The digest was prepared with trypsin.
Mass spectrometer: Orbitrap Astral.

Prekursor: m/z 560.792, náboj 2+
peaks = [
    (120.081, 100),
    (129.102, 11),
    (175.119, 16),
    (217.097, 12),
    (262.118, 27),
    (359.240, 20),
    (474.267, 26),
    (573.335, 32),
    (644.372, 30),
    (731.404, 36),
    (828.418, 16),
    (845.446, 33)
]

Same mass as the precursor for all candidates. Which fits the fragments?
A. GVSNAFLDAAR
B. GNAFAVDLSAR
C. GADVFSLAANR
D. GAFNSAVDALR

D, namely GAFNSAVDALR. b and y ions matched in the spectrum: 1 for A, 2 for B, 1 for C and 7 for D.

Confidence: 0.99
Fragment matches: 120.08 = imm. F, 175.12 = y1, 262.12 = int FN, 359.24 = y3, 474.27 = y4, 573.34 = y5, 644.37 = y6, 731.40 = y7, 828.42 = y8-NH3, 845.45 = y8